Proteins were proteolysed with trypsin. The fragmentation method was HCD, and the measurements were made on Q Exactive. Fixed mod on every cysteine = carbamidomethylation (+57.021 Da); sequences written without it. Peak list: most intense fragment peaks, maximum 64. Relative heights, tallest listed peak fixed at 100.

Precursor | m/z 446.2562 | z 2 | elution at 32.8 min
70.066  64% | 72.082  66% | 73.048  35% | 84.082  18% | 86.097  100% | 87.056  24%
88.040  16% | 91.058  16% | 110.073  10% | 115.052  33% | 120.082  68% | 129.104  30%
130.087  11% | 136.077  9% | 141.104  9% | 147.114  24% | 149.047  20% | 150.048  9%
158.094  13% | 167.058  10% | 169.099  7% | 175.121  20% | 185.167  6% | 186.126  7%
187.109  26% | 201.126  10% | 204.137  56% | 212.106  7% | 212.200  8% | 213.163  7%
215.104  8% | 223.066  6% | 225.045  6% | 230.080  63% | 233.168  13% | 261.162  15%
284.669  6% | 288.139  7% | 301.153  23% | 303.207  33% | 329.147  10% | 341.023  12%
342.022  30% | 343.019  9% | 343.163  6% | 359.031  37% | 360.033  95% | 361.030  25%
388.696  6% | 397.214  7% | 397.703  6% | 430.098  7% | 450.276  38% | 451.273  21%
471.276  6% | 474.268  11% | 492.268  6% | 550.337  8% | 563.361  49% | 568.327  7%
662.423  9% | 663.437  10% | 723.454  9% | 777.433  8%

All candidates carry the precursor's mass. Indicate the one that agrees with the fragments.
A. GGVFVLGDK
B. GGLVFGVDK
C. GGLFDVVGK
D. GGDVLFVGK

D, which is GGDVLFVGK.

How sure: 99%
What each peak is: y1+ at 147.114, y2+ at 204.137, y3+ at 303.207, y4+ at 450.276, y5+ at 563.361, b2+ at 115.052, b3+ at 230.080, b4+ at 329.147, y1-H2O+ at 129.104, y1-NH3+ at 130.087, y2-H2O+ at 186.126, y2-NH3+ at 187.109, a2+ at 87.056, a4+ at 301.153, int VL-CO at 185.167, int VL at 213.163, int DV at 215.104, int LF-CO at 233.168, int LF at 261.162, immonium V at 72.082, immonium K-NH3 at 84.082, immonium L/I at 86.097, immonium D at 88.040, immonium F at 120.082